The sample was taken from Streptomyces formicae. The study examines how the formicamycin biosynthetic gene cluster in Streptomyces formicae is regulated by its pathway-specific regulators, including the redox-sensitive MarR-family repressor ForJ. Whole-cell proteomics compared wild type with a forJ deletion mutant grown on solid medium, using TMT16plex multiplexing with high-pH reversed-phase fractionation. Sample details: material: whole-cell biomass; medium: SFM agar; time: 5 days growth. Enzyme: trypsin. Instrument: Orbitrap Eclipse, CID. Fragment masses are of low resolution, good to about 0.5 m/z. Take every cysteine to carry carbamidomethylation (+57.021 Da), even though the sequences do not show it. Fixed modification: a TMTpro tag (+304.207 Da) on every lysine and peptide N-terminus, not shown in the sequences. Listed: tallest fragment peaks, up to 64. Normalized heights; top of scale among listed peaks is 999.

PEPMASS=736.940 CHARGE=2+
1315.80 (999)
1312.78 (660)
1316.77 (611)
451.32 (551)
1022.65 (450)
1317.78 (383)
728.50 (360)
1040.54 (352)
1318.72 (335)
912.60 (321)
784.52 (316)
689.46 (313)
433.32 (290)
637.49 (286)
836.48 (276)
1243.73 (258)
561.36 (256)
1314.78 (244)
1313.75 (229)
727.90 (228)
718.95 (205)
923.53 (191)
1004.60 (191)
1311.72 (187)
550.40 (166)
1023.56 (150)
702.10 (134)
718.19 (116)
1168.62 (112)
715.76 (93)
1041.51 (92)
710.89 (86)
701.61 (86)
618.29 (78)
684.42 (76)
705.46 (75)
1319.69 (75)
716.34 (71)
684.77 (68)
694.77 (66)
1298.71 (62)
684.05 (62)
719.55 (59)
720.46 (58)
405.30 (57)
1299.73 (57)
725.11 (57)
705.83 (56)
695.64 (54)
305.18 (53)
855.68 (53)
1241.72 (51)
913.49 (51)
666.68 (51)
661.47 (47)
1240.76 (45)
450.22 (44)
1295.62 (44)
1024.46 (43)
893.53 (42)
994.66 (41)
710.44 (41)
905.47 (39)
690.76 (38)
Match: QQGAFSVK - confident, 99%
Modified residues: only the fixed ones
Monoisotopic mass: 1471.8644 Da
Intensity explained: 43%
Species: Streptomyces formicae
Precursor neutral mass: 1471.865 Da
Marked peaks:
  405.30 a1
  433.32 b1
  451.32 y1
  550.40 y2
  561.36 b2
  618.29 b3
  637.49 y3
  661.47 a4
  689.46 b4
  727.90 precursor-H2O^2+
  784.52 y4
  836.48 b5
  855.68 y5
  905.47 b6-H2O
  912.60 y6
  913.49 y6 isotope
  923.53 b6
  994.66 a7
  1004.60 b7-H2O
  1022.65 b7
  1023.56 b7 isotope
  1040.54 y7
  1041.51 y7 isotope